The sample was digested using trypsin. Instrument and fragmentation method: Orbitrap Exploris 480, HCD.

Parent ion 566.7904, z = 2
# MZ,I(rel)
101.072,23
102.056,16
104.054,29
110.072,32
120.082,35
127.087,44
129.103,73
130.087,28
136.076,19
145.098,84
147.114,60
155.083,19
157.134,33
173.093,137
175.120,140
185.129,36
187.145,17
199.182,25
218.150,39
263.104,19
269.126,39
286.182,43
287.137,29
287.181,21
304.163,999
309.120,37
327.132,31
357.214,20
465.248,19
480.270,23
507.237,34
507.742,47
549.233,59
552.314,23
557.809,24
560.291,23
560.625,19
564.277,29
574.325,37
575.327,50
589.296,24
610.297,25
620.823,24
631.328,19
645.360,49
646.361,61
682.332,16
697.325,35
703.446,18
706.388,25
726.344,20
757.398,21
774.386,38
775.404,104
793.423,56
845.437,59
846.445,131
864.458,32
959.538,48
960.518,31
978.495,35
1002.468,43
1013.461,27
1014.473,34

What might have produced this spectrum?
1. GPNASLQNGFK (high, 90%)

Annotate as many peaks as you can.
101.072 (imm Q), 120.082 (imm F), 127.087 (a2), 129.103 (y1-H2O), 130.087 (y1-NH3), 147.114 (y1), 155.083 (b2), 269.126 (b3), 465.248 (y4), 706.388 (y6), 775.404 (y7-H2O), 793.423 (y7), 846.445 (y8-H2O), 864.458 (y8), 978.495 (y9)
Likely interfering peptide: TALAEAGGDVVK [z=2] - 173.093 (b2), 357.214 (b4), 574.325 (y6), 645.360 (y7), 845.437 (y9)